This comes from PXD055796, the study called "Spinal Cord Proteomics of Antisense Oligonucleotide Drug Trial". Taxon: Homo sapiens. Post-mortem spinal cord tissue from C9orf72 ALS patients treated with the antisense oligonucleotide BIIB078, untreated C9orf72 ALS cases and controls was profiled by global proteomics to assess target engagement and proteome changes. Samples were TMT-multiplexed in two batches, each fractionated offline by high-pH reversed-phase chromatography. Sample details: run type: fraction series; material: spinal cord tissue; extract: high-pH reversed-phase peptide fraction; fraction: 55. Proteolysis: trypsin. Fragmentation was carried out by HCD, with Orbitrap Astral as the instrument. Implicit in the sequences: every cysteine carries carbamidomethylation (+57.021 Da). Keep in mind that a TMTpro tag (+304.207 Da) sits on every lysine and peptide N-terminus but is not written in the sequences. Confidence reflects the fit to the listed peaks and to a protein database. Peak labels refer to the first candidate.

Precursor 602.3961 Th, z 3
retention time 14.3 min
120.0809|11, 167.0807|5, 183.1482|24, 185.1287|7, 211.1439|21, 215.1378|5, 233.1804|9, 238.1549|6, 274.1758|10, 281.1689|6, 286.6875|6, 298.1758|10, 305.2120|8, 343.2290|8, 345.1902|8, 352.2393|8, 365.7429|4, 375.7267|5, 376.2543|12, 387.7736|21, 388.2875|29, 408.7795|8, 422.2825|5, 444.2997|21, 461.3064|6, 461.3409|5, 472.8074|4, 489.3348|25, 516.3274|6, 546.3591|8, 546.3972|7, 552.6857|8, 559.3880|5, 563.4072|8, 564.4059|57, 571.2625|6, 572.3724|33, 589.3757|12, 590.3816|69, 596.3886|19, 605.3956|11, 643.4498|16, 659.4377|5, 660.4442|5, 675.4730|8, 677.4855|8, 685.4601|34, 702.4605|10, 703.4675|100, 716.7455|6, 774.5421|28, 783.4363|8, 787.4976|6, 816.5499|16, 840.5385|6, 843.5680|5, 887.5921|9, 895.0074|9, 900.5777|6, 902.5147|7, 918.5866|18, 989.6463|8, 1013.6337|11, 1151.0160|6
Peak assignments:
y2: 564.4059
y3: 677.4855
y4: 774.5421
y4²⁺: 387.7736
y6: 918.5866
y7: 989.6463
b1: 376.2543
b2: 489.3348
b3: 590.3816
b4: 703.4675
b5: 816.5499
b6: 887.5921
y2-H2O: 546.3972
y5-H2O: 843.5680
y5-H2O²⁺: 422.2825
y6-H2O: 900.5777
b3-H2O: 572.3724
b4-H2O: 685.4601
b8-H2O: 1013.6337
a2: 461.3409
a4: 675.4730
precursor-H2O³⁺: 596.3886
internal PL-CO: 183.1482
internal IA: 185.1287
internal PL: 211.1439
internal LT: 215.1378
internal SPL: 298.1758
internal PLK: 643.4498
tag ion: 305.2120
Ranked matches:
1) ALTLIAGSPLKI, probability 99%
PTMs: only the fixed ones; Calculated mass: 1804.1683 Da; Explained intensity: 68%; Protein match: Cullin-associated NEDD8-dissociated protein 1 (CAND1, Q86VP6); Protein positions: 631-642; Organism: Homo sapiens; Precursor neutral mass: 1804.166 Da